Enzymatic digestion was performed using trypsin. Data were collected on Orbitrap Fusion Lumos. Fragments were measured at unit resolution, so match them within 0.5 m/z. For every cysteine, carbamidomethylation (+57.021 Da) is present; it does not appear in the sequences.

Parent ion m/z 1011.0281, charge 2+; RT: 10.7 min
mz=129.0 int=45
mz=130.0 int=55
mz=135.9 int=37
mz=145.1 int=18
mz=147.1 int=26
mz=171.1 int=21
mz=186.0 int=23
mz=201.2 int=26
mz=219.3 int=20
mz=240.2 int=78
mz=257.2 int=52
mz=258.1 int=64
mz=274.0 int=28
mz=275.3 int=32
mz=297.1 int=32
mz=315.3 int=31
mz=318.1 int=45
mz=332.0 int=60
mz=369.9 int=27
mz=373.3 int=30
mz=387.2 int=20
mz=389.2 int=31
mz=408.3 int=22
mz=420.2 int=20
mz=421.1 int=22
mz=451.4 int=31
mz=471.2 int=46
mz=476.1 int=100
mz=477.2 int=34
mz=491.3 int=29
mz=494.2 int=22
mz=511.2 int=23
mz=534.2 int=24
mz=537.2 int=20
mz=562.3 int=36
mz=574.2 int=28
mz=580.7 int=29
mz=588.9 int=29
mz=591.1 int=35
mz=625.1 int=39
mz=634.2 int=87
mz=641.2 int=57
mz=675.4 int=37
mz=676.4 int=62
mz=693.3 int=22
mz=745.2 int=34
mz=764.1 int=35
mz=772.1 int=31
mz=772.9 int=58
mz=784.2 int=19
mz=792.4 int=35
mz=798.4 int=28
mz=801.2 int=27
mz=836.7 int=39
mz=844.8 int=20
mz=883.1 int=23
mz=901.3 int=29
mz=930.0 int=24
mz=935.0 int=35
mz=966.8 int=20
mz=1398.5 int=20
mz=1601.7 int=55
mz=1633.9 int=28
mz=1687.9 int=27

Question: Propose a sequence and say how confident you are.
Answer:
1. YGISGELAMRPVASLSGGQK [very strong]

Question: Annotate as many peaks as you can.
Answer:
129.0: y(1)-H2O
147.1: y(1)
257.2: y(2)-H2O
275.3: y(2)
332.0: y(3)
389.2: y(4)
421.1: b(4)
476.1: y(5)
477.2: y(5) M+1
676.4: y(7)
801.2: y(16) 2+
844.8: y(17) 2+
901.3: y(18) 2+
1687.9: y(17)

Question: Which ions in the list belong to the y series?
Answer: y1, y2, y3, y4, y5, y7, y16, y17 and y18.

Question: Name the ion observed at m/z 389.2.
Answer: That peak, m/z 389.2, is y(4): the last 4 residues (GGQK), charge 1+.